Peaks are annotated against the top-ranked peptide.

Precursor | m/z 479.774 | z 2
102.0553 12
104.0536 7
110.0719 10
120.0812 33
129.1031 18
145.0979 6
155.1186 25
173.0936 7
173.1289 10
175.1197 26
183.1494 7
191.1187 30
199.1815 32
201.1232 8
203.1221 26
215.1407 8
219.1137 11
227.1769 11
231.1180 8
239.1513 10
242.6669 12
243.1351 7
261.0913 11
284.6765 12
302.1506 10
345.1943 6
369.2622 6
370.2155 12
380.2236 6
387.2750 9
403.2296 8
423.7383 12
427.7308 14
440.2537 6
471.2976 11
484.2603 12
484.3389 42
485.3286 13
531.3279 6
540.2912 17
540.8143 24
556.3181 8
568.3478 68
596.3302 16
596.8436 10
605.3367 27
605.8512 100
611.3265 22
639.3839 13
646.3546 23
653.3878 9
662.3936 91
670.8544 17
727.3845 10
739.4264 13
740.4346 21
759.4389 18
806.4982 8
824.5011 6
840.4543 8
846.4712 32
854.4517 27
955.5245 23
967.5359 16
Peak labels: 471.2976 -> y4, 568.3478 -> y5, 284.6765 -> y5²⁺, 639.3839 -> y6, 740.4346 -> y7, 219.1137 -> b2, 129.1031 -> y1-H2O, 302.1506 -> b3-H2O, 191.1187 -> a2, 120.0812 -> immonium F
Top hit: AFTAPPNLK, probability 0.99
Elemental formula: C45H71N11O12
Monoisotopic mass: 957.5284 Da
From protein: ATP-dependent Clp protease ATP-binding subunit ClpC (SAMN02745219_02750, A0A1M6JZ95)
Measured neutral mass: 957.533 Da
Order not fixed by the main ion series: A1-F2, P6-K9
Probably co-isolated: VMELLDKAHVER (3+), giving 175.1197 -> y1, 231.1180 -> b2, 403.2296 -> y3, 540.2912 -> y4, 611.3265 -> y5, 739.4264 -> y6, 854.4517 -> y7, 967.5359 -> y8

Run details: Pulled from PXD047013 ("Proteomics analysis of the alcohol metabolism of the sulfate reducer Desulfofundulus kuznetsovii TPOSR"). The material is from Desulfofundulus sp. TPOSR. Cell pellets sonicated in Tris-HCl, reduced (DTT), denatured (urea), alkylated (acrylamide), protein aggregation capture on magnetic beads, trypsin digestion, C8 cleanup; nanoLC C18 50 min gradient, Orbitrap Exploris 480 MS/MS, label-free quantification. Sample details: strain: TPOSR (DSM 110707); genome: GCF_011393055.1; material: cells; treatment: lactate (20 mM) as electron donor; time: mid-exponential phase. The proteins were cleaved with trypsin. The instrument was Orbitrap Exploris 480, and the fragmentation method was HCD.